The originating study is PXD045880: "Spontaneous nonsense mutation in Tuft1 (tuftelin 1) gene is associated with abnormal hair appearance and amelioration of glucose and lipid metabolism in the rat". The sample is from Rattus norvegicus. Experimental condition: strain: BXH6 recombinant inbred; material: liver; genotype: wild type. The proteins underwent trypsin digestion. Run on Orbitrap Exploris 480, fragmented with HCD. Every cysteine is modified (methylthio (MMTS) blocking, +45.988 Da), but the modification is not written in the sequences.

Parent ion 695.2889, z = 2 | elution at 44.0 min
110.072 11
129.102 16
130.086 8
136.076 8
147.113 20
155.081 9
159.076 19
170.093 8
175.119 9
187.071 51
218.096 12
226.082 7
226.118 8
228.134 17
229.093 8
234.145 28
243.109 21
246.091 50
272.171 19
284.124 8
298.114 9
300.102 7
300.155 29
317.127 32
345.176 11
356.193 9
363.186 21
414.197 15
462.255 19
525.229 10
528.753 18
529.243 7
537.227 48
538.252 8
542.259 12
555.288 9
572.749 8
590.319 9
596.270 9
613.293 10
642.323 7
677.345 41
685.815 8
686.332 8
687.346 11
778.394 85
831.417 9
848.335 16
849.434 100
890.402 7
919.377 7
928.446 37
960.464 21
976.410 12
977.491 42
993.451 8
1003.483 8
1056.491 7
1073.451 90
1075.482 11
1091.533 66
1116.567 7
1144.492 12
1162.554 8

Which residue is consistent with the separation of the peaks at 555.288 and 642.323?
The gap is 87.035, which matches serine (S), residue mass 87.032.

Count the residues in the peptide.
A total of 14 residues.

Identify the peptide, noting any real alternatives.
NMAPGAGCSPGEPR [0.99]

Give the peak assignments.
1073.45 is y11+; 246.09 is b2+; 537.23 is y11++; 317.13 is b3+; 272.17 is y2+; 848.34 is y8+; 1144.49 is y12+; 218.10 is a2+; 976.41 is y10+; 175.12 is y1+; 555.29 is y5+; 538.25 is y5-NH3+; 226.12 is int APG; 572.75 is y12++; 284.12 is int PGE; 919.38 is y9+; 300.10 is b3-NH3+; 642.32 is y6+
Probably mixed in: DALNQATSQVESK, 2+, precursor 695.84. Ions: 147.11 is y1+; 187.07 is b2+; 234.15 is y2+; 300.16 is b3+; 363.19 is y3+; 414.20 is b4+; 462.26 is y4+; 542.26 is b5+; 613.29 is b6+; 677.35 is y6+; 778.39 is y7+; 849.43 is y8+; 977.49 is y9+; 1091.53 is y10+